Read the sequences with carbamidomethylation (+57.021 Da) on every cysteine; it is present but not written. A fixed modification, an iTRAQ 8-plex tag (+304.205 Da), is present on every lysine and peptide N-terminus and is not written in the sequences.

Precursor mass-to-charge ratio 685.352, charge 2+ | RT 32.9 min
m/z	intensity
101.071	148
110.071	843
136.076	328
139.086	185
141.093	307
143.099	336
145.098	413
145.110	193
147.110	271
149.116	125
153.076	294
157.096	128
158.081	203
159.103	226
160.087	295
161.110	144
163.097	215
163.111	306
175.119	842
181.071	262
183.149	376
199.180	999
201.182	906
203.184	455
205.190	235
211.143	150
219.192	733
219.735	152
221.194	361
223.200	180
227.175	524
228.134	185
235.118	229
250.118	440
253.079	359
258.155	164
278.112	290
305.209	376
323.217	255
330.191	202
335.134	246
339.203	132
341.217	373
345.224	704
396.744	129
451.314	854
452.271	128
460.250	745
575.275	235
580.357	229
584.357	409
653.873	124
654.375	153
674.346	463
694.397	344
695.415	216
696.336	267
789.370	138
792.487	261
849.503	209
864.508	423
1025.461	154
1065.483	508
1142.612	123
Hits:
1) FEDVDDVAR, 99%
Mods: only the fixed ones
Molecular formula: C52[13C]7H92N15[15N]O21
Explained intensity: 17%
Bonds covered: 6 of 8
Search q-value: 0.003
Peak identities:
101.071	148	unknown
110.071	843	unknown
136.076	328	unknown
139.086	185	unknown
141.093	307	unknown
143.099	336	unknown
145.098	413	unknown
145.110	193	unknown
147.110	271	unknown
149.116	125	unknown
153.076	294	unknown
157.096	128	unknown
158.081	203	unknown
159.103	226	unknown
160.087	295	unknown
161.110	144	unknown
163.097	215	unknown
163.111	306	unknown
175.119	842	y(1)
181.071	262	unknown
183.149	376	unknown
199.180	999	unknown
201.182	906	unknown
203.184	455	unknown
205.190	235	unknown
211.143	150	unknown
219.192	733	unknown
219.735	152	unknown
221.194	361	unknown
223.200	180	unknown
227.175	524	unknown
228.134	185	unknown
235.118	229	unknown
250.118	440	unknown
253.079	359	unknown
258.155	164	unknown
278.112	290	unknown
305.209	376	cleaved tag
323.217	255	unknown
330.191	202	unknown
335.134	246	unknown
339.203	132	unknown
341.217	373	unknown
345.224	704	y(3)
396.744	129	unknown
451.314	854	unknown
452.271	128	unknown
460.250	745	y(4)
575.275	235	y(5)
580.357	229	unknown
584.357	409	unknown
653.873	124	unknown
654.375	153	unknown
674.346	463	y(6)
694.397	344	unknown
695.415	216	unknown
696.336	267	unknown
789.370	138	y(7)
792.487	261	unknown
849.503	209	unknown
864.508	423	unknown
1025.461	154	b(6)
1065.483	508	unknown
1142.612	123	unknown

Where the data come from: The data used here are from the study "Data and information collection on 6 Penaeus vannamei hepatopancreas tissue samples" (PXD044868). The origin of the sample is Penaeus vannamei. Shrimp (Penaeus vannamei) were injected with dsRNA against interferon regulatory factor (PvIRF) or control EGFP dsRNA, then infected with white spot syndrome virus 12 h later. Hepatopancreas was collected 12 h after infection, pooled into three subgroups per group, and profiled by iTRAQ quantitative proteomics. Sample conditions: material: hepatopancreas; treatment: white spot syndrome virus infection; time: 12 h post infection. Enzyme used for proteolysis: trypsin. Instrument: Q Exactive HF.